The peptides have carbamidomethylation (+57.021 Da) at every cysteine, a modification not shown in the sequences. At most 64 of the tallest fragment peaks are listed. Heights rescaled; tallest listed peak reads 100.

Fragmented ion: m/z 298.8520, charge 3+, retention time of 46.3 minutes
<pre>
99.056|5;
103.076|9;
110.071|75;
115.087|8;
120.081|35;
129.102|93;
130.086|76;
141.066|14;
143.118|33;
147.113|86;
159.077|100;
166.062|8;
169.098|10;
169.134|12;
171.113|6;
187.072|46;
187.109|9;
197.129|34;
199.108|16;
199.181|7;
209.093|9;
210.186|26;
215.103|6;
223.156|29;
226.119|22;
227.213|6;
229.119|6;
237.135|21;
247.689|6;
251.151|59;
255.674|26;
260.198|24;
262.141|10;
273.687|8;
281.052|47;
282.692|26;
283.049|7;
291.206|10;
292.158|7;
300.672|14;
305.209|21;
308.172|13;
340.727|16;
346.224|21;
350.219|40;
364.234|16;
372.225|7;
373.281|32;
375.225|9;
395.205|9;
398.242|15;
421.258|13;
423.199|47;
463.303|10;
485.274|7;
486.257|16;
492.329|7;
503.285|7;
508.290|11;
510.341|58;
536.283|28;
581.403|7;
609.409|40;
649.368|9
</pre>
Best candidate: VDAVHLLK, probability 99%
Mods: none; Chemical formula: C41H71N11O11; Monoisotopic mass: 893.5335 Da; Cleavages seen: 7 of 7; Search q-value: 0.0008; From protein: RNA-binding protein 12 (RBM12, Q9NTZ6); Organism: Homo sapiens
Peak annotations: {"129.102": "y1-H2O", "147.113": "y1", "130.086": "y1-NH3", "110.071": "H immonium", "510.341": "y4", "423.199": "DAVH internal", "350.219": "VHL internal", "609.409": "y5", "373.281": "y3", "255.674": "y4 2+", "260.198": "y2", "305.209": "y5 2+", "340.727": "y6 2+", "364.234": "HLL internal", "398.242": "y7 2+", "308.172": "AVH internal", "421.258": "AVHL internal", "463.303": "VHLL internal", "187.109": "a2", "492.329": "y4-H2O", "215.103": "b2"}

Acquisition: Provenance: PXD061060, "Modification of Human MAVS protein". Organism(s): Homo sapiens. Experimental condition: strain: HEK293; material: immunoprecipitated MAVS protein gel band; genotype: MAVS overexpression (plasmid transfection); time: 24 h after transfection; extract: MAVS immunoprecipitation, in-gel trypsin digest. Proteins were digested with trypsin. The mass spectrometer used was Orbitrap Exploris 480, with HCD as the fragmentation method.